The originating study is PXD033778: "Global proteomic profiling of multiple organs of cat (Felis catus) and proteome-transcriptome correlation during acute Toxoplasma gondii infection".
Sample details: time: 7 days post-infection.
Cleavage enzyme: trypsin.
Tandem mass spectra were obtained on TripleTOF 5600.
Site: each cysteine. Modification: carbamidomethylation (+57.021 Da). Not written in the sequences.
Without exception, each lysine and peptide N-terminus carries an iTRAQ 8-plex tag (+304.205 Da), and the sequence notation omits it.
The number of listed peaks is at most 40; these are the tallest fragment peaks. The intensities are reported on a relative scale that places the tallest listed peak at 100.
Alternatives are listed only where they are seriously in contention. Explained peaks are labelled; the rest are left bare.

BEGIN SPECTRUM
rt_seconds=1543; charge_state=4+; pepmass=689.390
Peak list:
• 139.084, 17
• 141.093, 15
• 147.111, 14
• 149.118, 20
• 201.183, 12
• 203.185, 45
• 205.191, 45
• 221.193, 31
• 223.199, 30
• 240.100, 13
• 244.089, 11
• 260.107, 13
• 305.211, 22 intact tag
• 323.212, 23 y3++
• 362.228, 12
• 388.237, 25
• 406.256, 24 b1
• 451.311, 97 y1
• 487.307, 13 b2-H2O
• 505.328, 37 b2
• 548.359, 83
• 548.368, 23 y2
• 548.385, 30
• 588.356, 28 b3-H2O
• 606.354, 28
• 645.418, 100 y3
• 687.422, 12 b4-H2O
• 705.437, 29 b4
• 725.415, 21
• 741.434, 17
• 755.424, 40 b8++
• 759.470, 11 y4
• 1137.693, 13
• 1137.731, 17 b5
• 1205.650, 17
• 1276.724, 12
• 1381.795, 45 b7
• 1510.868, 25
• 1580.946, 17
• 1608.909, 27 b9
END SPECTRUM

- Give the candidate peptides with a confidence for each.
  TVTVKEDQVMQQNPPK (confidence 0.99)

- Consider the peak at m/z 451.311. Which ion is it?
  m/z 451.311 is y1: the last residue (K), charge 1+.

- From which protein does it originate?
  Myosin-7 (MYH7, A0ABI7YM36), residues 68 to 83.

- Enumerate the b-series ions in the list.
  b1, b2, b4, b5, b7, b8 and b9.

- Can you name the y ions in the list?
  y1, y2, y3 and y4.